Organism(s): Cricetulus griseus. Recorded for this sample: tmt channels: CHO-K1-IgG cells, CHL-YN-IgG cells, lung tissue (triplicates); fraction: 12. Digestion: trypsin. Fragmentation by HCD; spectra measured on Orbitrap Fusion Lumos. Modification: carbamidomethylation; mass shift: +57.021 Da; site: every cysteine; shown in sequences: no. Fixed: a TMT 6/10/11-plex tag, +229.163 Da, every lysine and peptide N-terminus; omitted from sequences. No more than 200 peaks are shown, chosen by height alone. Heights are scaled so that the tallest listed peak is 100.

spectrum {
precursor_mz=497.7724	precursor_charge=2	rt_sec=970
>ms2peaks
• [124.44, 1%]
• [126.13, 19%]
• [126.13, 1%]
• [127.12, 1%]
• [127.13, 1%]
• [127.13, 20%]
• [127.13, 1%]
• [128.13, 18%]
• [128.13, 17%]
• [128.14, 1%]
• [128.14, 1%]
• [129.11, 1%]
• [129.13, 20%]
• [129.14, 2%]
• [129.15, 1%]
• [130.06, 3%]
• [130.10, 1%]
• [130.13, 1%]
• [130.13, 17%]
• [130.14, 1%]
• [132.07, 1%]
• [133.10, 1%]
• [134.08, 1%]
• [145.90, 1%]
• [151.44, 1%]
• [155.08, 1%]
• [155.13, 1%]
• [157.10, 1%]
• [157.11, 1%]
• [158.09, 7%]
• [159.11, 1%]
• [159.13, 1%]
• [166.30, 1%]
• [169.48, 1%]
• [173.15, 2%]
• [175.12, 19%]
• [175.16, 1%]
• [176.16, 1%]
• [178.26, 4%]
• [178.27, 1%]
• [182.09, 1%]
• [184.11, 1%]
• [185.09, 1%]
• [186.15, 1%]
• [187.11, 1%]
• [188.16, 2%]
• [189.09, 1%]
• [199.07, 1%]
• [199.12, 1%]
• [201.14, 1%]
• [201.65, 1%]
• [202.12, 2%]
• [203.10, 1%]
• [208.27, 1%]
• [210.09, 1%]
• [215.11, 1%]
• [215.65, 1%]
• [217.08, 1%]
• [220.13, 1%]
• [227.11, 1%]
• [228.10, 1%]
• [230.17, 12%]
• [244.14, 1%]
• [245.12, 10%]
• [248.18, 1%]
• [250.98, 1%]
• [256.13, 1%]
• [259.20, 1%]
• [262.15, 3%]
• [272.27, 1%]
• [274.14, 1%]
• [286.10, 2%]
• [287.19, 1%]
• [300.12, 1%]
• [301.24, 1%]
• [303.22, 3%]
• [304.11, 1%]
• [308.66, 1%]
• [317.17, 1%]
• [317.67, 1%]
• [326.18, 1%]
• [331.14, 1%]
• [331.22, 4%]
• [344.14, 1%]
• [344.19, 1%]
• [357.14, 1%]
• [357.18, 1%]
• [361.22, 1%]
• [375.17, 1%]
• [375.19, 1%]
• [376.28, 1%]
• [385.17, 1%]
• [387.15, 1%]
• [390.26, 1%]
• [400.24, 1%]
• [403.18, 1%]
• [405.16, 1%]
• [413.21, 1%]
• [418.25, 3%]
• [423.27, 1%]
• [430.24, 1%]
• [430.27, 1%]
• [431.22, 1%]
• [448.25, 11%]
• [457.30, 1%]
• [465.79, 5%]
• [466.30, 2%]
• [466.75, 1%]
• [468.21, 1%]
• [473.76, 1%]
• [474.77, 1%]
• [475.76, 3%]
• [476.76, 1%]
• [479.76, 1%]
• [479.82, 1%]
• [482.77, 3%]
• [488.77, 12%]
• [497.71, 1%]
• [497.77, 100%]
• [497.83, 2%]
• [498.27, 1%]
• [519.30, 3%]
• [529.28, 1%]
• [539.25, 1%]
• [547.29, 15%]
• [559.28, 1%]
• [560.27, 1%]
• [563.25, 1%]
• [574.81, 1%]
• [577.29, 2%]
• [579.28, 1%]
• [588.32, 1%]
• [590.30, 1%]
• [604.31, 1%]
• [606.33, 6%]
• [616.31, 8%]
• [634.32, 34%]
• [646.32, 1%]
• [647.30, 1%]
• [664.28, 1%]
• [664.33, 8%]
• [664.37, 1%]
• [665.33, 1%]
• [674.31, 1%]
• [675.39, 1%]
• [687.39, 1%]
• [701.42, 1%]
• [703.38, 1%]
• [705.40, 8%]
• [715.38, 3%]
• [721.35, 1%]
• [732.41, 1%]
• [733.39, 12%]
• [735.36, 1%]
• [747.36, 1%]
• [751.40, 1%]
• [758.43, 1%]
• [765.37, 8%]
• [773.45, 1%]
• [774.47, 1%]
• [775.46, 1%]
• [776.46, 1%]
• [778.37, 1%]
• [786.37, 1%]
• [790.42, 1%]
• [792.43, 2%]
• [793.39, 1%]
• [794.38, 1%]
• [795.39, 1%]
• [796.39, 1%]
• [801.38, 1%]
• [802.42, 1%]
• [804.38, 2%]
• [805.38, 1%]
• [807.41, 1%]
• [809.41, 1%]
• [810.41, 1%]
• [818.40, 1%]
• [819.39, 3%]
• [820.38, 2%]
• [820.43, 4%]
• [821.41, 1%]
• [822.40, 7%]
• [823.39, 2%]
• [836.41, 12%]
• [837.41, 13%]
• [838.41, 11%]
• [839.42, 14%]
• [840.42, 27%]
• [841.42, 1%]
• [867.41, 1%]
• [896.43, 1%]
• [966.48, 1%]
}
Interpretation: TSESVSR (confident, 99%)
Modifications: only the fixed ones; Chemical formula: C37[13C]4H72N11[15N]O16; Calculated monoisotopic mass: 993.5294 Da; Precursor error: +0.9 ppm; Share of listed intensity explained: 70%; Bond coverage: 6 of 6; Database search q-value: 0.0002; Residues whose order the peaks leave open: none
Ions assigned:
m/z 126.13: reporter ion
m/z 126.13: reporter ion
m/z 127.12: reporter ion
m/z 127.13: reporter ion
m/z 127.13: reporter ion
m/z 127.13: reporter ion
m/z 128.13: reporter ion
m/z 128.13: reporter ion
m/z 128.14: reporter ion
m/z 128.14: reporter ion
m/z 129.11: imm. R
m/z 129.13: reporter ion
m/z 129.14: reporter ion
m/z 129.15: reporter ion
m/z 130.13: reporter ion
m/z 130.13: reporter ion
m/z 130.14: reporter ion
m/z 157.11: y1-H2O
m/z 158.09: y1-NH3
m/z 159.11: int(SV-CO)
m/z 175.12: y1
m/z 187.11: int(SV)
m/z 189.09: int(SE-CO)
m/z 199.07: int(SE-H2O)
m/z 217.08: int(SE)
m/z 230.17: whole tag
m/z 244.14: y2-H2O
m/z 245.12: y2-NH3
m/z 256.13: int(SVS-H2O)
m/z 262.15: y2
m/z 274.14: int(SVS)
m/z 286.10: int(SES-H2O)
m/z 303.22: a1
m/z 304.11: int(SES)
m/z 331.22: b1
m/z 344.19: y3-NH3
m/z 361.22: y3
m/z 390.26: a2
m/z 400.24: b2-H2O
m/z 403.18: int(SESV)
m/z 418.25: b2
m/z 430.24: y4-H2O
m/z 431.22: y4-NH3
m/z 448.25: y4
m/z 488.77: precursor-H2O²⁺
m/z 497.77: precursor²⁺
m/z 498.27: precursor²⁺+i
m/z 519.30: a3
m/z 529.28: b3-H2O
m/z 547.29: b3
m/z 559.28: y5-H2O
m/z 560.27: y5-NH3
m/z 577.29: y5
m/z 606.33: a4
m/z 616.31: b4-H2O
m/z 634.32: b4
m/z 646.32: y6-H2O
m/z 647.30: y6-NH3
m/z 664.33: y6
m/z 665.33: y6+i
m/z 705.40: a5
m/z 715.38: b5-H2O
m/z 733.39: b5
m/z 792.43: a6
m/z 802.42: b6-H2O
m/z 820.43: b6